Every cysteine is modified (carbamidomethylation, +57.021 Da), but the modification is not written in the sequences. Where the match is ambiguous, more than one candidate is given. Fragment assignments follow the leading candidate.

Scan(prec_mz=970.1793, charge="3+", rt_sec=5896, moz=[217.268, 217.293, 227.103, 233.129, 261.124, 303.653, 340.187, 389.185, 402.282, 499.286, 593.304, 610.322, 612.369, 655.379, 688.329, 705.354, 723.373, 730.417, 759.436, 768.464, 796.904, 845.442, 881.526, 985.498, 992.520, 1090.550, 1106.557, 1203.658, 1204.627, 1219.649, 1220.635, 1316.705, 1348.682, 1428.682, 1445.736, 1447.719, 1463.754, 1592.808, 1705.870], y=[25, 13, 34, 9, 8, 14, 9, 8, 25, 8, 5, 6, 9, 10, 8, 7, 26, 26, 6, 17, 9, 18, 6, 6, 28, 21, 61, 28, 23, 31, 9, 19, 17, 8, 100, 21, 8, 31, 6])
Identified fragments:
  402.282 y3 +KVR
  730.417 y6 +NVD
  845.442 y7 +D
  992.520 y8 +F
  1106.557 y9 +N
  1219.649 y10 +I
  610.322 y10++
  1348.682 y11 +E
  1445.736 y12 +P
  723.373 y12++
  1592.808 y13 +F
  796.904 y13++
  1705.870 y14 +I
  705.354 b7
  1090.550 b10 +KEQ
  1316.705 b12 +LI
  688.329 b7-NH3
  227.103 int(PE)
  340.187 int(PEI)
  499.286 int(KEQL)
Proposed peptide: GNYTLGVKEQLIFPEINFDNVDKVR - almost certain
Molecular formula: C132H206N34O40 | Precursor mass error: +1.0 ppm | Explained intensity: 68% | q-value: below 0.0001 | Protein match: Large ribosomal subunit protein uL5 (rplE, Q8DS25) | Residues: 127-151 | Organism: Streptococcus mutans | Measured neutral mass: 2907.516 Da

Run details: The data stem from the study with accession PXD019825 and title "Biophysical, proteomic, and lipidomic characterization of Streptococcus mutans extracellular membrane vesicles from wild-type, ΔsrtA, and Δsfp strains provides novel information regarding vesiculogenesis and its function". The specimen is from Streptococcus mutans serotype C. The sample: material: cytoplasmic membrane; medium: Terleckyj defined medium; genotype: wild type. The peptides come from proteins digested with trypsin. The data come from Q Exactive HF.